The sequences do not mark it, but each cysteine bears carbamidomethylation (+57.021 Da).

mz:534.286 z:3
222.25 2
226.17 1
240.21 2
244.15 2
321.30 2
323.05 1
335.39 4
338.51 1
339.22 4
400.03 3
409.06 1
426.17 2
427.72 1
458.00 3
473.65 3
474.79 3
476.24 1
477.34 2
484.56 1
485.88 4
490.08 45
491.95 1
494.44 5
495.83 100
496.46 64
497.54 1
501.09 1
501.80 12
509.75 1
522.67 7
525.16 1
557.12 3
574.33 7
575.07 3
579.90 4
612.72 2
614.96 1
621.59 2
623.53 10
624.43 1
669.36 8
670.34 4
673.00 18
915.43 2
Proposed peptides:
1. QKVSS[Phospho]PPKPVSAAPK (0.95)
Cleavages seen: 5 of 14
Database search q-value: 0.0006
Neutral mass: 1599.836 Da
Fragment ions:
m/z 669.36: y7
m/z 335.39: y7^2+
m/z 495.83: y10^2+ +PPK
m/z 579.90: y11^2+ +S[Phospho]
m/z 623.53: y12^2+ +S
m/z 673.00: y13^2+ +V
m/z 574.33: y12-98^2+
m/z 240.21: b2-17
m/z 339.22: b3-17
m/z 501.80: parent-98^3+
m/z 670.34: y7 13C

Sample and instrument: The sample was prepared from Arabidopsis thaliana. Phosphoproteome analysis of Arabidopsis guard cell protoplasts from wild type and phot1-5 phot2-1 mutant, kept under red light with or without a blue light pulse. The aim is to find which H+-ATPase sites are phosphorylated in response to blue light in a phototropin-dependent way. Experimental condition: material: guard cell protoplasts; extract: phosphopeptide enrichment (HAMMOC titania). Protease for the digest: trypsin. What were the spectra measured on? LTQ Orbitrap. Fragments were measured at unit resolution, so match them within 0.5 m/z.